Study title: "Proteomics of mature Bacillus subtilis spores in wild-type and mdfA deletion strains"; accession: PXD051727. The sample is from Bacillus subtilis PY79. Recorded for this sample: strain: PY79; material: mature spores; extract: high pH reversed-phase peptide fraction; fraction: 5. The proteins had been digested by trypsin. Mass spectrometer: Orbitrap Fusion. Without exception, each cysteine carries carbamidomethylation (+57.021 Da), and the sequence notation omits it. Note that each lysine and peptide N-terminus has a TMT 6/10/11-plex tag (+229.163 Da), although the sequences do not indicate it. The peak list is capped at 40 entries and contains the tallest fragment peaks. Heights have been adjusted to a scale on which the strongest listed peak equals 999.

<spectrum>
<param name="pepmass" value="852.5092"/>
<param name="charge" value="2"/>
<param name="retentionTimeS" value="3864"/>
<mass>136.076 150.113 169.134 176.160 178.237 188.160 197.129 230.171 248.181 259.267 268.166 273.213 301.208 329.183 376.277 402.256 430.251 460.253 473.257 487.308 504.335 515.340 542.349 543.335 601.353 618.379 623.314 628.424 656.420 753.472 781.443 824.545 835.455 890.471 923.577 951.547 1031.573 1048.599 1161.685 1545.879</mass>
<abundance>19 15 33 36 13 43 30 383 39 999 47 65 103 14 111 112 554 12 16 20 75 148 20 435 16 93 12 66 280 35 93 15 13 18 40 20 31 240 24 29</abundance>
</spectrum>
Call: AELLPVAYNQK
ID confidence: 0.99
Molecular formula: C73[13C]8H132N16[15N]2O21; Mass error: +0.9 ppm; Intensity explained: 71%; From protein: Putative NAD(P)H nitroreductase YodC (yodC, P81102); Residues: 59-69
Matched peaks: {"136.076": "immonium Y", "169.134": "PV-CO internal", "197.129": "PV internal", "230.171": "tag ion", "268.166": "PVA internal", "273.213": "a1", "301.208": "b1", "376.277": "y1", "402.256": "a2", "430.251": "b2", "487.308": "y2-NH3", "504.335": "y2", "515.340": "a3", "543.335": "b3", "601.353": "y3-NH3", "618.379": "y3", "628.424": "a4", "656.420": "b4", "753.472": "b5", "781.443": "y4", "835.455": "y5-NH3", "923.577": "b7", "951.547": "y6", "1031.573": "y7-NH3", "1048.599": "y7", "1161.685": "y8"}